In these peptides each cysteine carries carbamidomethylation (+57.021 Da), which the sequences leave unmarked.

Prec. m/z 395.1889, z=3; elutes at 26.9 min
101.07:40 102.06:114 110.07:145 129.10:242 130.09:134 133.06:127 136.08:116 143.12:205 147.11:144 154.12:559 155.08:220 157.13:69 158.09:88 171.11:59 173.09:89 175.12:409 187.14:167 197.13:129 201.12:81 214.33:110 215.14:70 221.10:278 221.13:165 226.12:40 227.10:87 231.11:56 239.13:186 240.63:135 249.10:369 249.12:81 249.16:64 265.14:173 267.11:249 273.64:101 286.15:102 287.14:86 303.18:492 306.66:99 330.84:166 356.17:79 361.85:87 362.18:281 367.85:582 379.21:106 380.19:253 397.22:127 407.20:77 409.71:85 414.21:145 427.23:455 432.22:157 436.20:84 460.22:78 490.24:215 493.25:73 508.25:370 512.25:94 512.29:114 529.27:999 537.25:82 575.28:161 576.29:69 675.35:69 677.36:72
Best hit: EHLQM[Oxidation]PEQR
Estimated confidence: 99%
Other candidates: none in contention
Modified residues: oxidation on M5
Formula: C48H78N16O17S
Theoretical neutral mass: 1182.5452 Da
Share of listed intensity explained: 44%
Backbone bonds with an ion: 7 of 8
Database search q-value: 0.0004
Measured neutral mass: 1182.545 Da
Stretches of unproven order: E1-H2
Identified fragments: 101.07 [immonium Q]; 102.06 [a1]; 110.07 [immonium H]; 158.09 [y1-NH3]; 175.12 [y1]; 227.10 [PE internal]; 249.10 [b2-H2O]; 265.14 [y4++]; 267.11 [b2]; 286.15 [y2-NH3]; 303.18 [y2]; 362.18 [b3-H2O]; 379.21 [HLQ internal]; 380.19 [b3]; 414.21 [y3-H2O]; 432.22 [y3]; 490.24 [b4-H2O]; 508.25 [b4]; 512.25 [y4-NH3]; 529.27 [y4]

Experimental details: The proteins underwent trypsin digestion. The spectra were recorded on Q Exactive HF.